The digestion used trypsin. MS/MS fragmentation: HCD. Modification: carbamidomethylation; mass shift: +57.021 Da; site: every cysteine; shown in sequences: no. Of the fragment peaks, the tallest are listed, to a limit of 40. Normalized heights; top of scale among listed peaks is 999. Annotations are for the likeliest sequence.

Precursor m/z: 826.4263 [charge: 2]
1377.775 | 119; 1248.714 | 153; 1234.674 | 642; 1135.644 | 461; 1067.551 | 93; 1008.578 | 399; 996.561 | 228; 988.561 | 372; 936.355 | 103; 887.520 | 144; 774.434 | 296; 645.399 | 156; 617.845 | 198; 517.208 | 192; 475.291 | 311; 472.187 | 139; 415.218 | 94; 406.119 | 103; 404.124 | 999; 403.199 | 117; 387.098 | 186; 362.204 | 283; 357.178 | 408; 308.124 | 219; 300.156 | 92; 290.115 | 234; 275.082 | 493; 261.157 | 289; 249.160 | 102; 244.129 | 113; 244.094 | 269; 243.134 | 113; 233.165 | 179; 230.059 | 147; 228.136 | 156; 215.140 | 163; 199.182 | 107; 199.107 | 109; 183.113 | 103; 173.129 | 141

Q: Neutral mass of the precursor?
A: 1650.838 Da. Working: subtract the proton mass 1.00728 from the m/z, then multiply by 2.

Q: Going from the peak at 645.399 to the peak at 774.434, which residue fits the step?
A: Observed 129.035, residue mass 129.043, matched to glutamate (E).

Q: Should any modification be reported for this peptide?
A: None.

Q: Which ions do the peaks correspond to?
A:
215.14 → TI internal
243.13 → EL internal
244.09 → NE internal
244.13 → y2-NH3
261.16 → y2
275.08 → b2
300.16 → EAV internal
357.18 → NEL internal
362.20 → y3
387.10 → b3-NH3
404.12 → b3
415.22 → TIEA internal
475.29 → y4
517.21 → b4
645.40 → y6
774.43 → y7
887.52 → y8
988.56 → y9
1135.64 → y10
1248.71 → y11
1377.78 → y12

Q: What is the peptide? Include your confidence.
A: CNELFTIEAVITNK
Estimated probability: 0.99
Alternative assignments: n/a

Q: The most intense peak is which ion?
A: That peak, m/z 404.124, is b3: the first 3 residues (CNE), charge 1+.